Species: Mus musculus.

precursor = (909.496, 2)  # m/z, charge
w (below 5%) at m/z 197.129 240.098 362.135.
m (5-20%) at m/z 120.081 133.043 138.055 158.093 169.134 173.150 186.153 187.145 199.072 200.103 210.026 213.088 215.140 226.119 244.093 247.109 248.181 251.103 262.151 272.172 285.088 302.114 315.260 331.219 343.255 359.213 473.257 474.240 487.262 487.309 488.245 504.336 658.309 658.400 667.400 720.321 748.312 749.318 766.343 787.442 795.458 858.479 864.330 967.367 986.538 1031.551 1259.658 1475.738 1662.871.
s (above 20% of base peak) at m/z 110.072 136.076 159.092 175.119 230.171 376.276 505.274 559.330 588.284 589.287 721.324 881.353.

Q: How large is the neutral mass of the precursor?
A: That works out to 1816.977 Da: (m/z − 1.00728) × 2.

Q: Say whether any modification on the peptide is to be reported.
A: Yes, it carries a TMT 6/10/11-plex tag on the N-terminus and deamidation on N10.

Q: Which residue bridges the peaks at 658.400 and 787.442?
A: The spacing comes out at 129.042. That corresponds to glutamate (E), residue mass 129.043.

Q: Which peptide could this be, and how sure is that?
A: [TMT6plex]-LTDVEAQVLN[Deamidated]QTTR, probability 98%

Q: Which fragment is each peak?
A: y1-NH3+ = 158.09, y1+ = 175.12, tag ion = 230.17, a1+ = 315.26, b1+ = 343.26, y4-H2O+ = 487.26, y4-NH3+ = 488.25, y4+ = 505.27, b3+ = 559.33, b4+ = 658.40, b5+ = 787.44, b6+ = 858.48, b7+ = 986.54, y9+ = 1031.55, y11+ = 1259.66, y13+ = 1475.74